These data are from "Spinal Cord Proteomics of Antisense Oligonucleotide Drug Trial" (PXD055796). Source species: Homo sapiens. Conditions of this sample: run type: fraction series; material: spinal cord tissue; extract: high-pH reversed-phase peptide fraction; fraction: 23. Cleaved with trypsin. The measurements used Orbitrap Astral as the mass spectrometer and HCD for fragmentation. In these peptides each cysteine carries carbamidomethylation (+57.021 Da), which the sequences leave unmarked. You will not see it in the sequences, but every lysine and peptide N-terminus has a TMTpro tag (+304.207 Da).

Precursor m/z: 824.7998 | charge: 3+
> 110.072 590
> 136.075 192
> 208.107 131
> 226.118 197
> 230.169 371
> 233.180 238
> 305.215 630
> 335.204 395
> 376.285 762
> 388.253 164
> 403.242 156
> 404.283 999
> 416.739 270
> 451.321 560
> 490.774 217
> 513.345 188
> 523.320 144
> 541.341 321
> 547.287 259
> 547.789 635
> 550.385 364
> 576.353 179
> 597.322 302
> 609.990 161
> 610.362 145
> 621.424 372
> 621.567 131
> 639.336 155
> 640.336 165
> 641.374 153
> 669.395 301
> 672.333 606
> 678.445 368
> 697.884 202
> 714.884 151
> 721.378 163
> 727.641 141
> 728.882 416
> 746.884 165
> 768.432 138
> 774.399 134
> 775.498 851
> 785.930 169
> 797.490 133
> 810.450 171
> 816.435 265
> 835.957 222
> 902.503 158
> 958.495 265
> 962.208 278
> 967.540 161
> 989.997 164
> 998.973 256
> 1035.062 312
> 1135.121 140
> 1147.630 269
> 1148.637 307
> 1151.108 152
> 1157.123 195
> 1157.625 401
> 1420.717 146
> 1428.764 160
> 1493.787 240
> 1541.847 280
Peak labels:
y1 +K: 451.321
y2 +V: 550.385
y3 +A: 621.424
y4 +G: 678.445
y5 +P: 775.498
y5(2+): 388.253
y13(2+): 902.503
y15(2+) +HQ: 1035.062
b1 +V: 404.283
b2 +H: 541.341
b3 +Q: 669.395
b3(2+): 335.204
b4(2+) +Y: 416.739
b6(2+) +FN: 547.287
b8(2+) +VE[+21.9819]: 672.333
b9(2+) +L: 728.882
a1: 376.285
a2: 513.345
QP internal: 226.118
immonium H: 110.072
immonium Y: 136.075
cleaved tag: 305.215
First choice: VHQYFNVELIQPGAVK + a sodium ion in place of a proton (+21.982 Da) (site open) (90%)
Protein: Complement C3 (C3, P01024); Location: 1463-1478; Measured neutral mass: 2471.378 Da